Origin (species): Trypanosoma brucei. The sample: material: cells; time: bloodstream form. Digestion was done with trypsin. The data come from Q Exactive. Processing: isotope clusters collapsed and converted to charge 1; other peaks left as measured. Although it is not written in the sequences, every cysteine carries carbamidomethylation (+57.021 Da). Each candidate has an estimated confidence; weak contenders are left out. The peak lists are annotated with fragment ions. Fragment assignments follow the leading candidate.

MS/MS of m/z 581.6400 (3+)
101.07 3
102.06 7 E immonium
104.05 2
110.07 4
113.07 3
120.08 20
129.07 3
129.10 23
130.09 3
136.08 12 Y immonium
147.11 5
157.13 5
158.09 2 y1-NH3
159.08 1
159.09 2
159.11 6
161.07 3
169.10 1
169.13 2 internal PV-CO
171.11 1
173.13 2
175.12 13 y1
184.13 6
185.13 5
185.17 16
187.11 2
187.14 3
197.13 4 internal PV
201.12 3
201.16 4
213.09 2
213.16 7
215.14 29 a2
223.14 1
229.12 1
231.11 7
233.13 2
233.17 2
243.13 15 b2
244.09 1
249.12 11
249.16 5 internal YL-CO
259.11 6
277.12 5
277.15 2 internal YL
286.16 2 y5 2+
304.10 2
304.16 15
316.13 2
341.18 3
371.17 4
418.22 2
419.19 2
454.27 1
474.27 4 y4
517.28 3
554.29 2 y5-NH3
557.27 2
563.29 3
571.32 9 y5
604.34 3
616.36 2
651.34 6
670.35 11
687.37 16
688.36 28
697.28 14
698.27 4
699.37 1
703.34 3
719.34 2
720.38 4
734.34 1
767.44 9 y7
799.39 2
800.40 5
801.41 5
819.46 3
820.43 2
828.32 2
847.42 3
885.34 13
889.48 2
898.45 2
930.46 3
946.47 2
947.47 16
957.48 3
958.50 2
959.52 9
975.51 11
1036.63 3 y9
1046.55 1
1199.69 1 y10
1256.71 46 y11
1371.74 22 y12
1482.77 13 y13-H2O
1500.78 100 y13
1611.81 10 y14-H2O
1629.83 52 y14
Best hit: LEEDGYLRPVPPTTR
Confidence in the match: high
Modified residues: none
Molecular formula: C77H123N21O25
Mass error: -1.0 ppm
Intensity explained: 48%
Cleavages seen: 10 of 14
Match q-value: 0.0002
Protein match: Uncharacterized protein (Tb10.61.2190, Q388F0)
Residues: 428-442
Taxon: Trypanosoma brucei
Order not fixed by the main ion series: L7-R8, P9-V10, P12-T14